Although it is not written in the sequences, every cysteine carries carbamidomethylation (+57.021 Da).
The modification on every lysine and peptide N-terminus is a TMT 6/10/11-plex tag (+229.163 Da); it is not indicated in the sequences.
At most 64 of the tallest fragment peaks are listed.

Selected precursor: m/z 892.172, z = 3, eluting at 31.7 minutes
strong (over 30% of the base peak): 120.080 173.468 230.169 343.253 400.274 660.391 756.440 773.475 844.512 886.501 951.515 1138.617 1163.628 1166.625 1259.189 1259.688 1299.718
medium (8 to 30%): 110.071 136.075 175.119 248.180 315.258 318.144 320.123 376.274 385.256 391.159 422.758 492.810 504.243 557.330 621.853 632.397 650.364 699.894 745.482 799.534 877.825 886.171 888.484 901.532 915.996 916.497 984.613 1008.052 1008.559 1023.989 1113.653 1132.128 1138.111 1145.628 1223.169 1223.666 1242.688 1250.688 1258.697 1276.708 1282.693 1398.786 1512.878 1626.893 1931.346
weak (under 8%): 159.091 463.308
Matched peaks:
  230.17 tag ion
  1299.72 y(10)
  1163.63 b(9)
  773.48 b(5)
  343.25 b(1)
  1166.63 y(20)^2
  756.44 y(12)^2
  660.39 b(4)
  886.50 prec-NH3^3
  844.51 b(6)
  120.08 immonium F
  951.52 y(16)^2
  1138.62 y(19)^2 isotope
  400.27 b(2)
  557.33 y(8)^2
  901.53 b(7)
  984.61 y(7)
  492.81 y(7)^2
  175.12 y(1)
  1250.69 b(20)^2
  1398.79 y(11)
  385.26 y(3)
  1145.63 b(18)^2
  315.26 a(1)
  916.50 y(15)^2 isotope
  1276.71 b(10)
  1138.11 y(19)^2
  886.17 prec-H2O^3
  318.14 int. GPY
  1258.70 b(10)-H2O
  699.89 y(11)^2
  391.16 int. AGFD
  1008.56 y(17)^2 isotope
  650.36 y(10)^2
  1113.65 y(8)
  745.48 a(5)
  799.53 y(5)
  1242.69 y(9)
  320.12 int. GFD
  916.00 y(15)^2
  621.85 y(9)^2
  136.08 immonium Y
  1626.89 y(13)
  1282.69 y(10)-NH3
  1008.05 y(17)^2
  632.40 a(4)
First choice: LGPYIAGFDLVGEEGQGKPLR
Conf.: very high
Other contenders: none close
Modified residues: only the fixed ones
Formula: C117[13C]8H198N28[15N]2O34
Monoisotopic mass: 2673.4896 Da
Backbone bonds with an ion: 16 of 20
Measured neutral mass: 2673.494 Da
Residues whose order the peaks leave open: P3-Y4, G15-Q16, G17-K18, P19-L20

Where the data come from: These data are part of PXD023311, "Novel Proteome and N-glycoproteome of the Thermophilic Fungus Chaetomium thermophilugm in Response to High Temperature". Source organism: Thermochaetoides thermophila. Sample conditions: strain: CGMCC 3.17990; material: mycelium; medium: CCM medium; time: 3 days growth; temperature: 30, 50 and 55 °C mixed in one TMT set; fraction: 12. Enzymatic digestion was performed using trypsin. Setup: Q Exactive Plus, HCD.